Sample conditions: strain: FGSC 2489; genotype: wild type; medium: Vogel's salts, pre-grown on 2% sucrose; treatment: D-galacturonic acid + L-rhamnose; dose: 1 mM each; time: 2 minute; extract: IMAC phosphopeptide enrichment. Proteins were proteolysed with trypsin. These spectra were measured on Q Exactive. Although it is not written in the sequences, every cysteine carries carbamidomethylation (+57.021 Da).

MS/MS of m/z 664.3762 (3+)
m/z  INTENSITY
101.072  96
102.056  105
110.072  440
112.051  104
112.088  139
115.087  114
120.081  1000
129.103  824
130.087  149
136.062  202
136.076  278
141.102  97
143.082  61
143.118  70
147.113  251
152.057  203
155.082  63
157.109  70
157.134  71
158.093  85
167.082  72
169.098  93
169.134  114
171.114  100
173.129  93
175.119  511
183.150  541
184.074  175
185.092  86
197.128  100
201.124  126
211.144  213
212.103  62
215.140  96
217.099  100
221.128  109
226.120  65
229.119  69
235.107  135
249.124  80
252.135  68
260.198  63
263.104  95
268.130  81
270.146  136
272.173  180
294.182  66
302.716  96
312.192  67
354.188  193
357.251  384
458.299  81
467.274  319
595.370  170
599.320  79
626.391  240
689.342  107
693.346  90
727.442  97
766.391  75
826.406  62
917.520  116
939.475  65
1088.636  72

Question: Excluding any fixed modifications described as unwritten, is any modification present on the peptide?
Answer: Yes, it bears phosphorylation on T3.

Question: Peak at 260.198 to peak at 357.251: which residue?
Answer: The separation is 97.053, consistent with proline (P) at residue mass 97.053.

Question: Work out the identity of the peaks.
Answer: 112.088 is immonium R-NH3, 120.081 is immonium F, 129.103 is y1-H2O+, 130.087 is y1-NH3+, 147.113 is y1+, 252.135 is internal TPA-H2O, 260.198 is y2+, 270.146 is internal TPA, 294.182 is internal PIT-H2O, 312.192 is internal PIT, 354.188 is b3-H3PO4+, 357.251 is y3+, 458.299 is y4+, 467.274 is b4-H3PO4+, 595.370 is b5-H3PO4+, 626.391 is y6+, 693.346 is b5+, 727.442 is y7+, 1088.636 is y10+

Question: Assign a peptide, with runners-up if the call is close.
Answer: RNT[Phospho]IKPITFLTPATPLK
How sure: 0.99

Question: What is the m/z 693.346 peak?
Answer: The peak at m/z 693.346 is b5+: the first 5 residues (RNTIK), charge 1+.

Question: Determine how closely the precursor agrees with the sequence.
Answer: Using the theoretical m/z of 664.3745, one obtains an error of +2.6 ppm.